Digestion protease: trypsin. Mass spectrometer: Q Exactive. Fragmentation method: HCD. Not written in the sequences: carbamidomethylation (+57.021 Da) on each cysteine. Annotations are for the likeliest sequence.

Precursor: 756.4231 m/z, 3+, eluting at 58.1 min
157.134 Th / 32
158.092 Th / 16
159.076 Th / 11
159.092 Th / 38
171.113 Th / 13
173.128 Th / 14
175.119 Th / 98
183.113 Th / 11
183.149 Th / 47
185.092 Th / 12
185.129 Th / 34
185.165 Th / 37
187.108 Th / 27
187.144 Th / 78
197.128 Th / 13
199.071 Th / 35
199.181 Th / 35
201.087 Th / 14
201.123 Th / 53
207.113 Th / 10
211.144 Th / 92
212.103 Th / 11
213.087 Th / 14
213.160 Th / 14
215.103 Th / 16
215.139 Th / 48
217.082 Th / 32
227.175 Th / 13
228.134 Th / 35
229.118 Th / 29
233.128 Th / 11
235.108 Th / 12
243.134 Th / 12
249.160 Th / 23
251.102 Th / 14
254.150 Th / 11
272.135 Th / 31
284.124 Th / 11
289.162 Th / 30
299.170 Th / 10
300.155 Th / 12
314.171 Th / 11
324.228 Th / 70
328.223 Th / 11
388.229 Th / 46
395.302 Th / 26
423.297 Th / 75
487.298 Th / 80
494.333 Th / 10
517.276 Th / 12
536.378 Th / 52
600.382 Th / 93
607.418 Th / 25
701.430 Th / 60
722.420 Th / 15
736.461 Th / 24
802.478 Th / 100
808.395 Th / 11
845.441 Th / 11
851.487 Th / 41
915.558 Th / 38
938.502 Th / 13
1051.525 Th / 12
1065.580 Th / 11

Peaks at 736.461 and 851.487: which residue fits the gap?
The gap equals 115.026 and corresponds to aspartate (D), which has a residue mass of 115.027.

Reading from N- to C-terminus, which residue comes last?
Arginine, symbol R.

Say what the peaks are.
157.134: int IA-CO
158.092: y1-NH3
175.119: y1
183.149: a2
185.129: int IA
185.165: int LV-CO
187.108: int DV-CO
187.144: int LT-CO
197.128: int LT-H2O
199.071: int SE-H2O
199.181: int LL-CO
201.087: int AE
211.144: b2
213.160: int LV
215.103: int DV
215.139: int LT
217.082: int SE
227.175: int LL
272.135: y2-NH3
289.162: y2
314.171: int IAE
324.228: b3
388.229: y3
395.302: a4
423.297: b4
487.298: y4
536.378: b5
600.382: y5
607.418: b6
701.430: y6
736.461: b7
802.478: y7
851.487: b8
915.558: y8
1065.580: b10

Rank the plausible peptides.
PLLVIAEDVDSEALTTLVVNR (0.99)

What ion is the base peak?
m/z 802.478: y7, the last 7 residues (TTLVVNR), charge 1+.

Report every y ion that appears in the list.
y1, y2, y3, y4, y5, y6, y7 and y8.

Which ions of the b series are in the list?
b2, b3, b4, b5, b6, b7, b8 and b10.

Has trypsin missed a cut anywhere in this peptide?
Missed cleavages: none.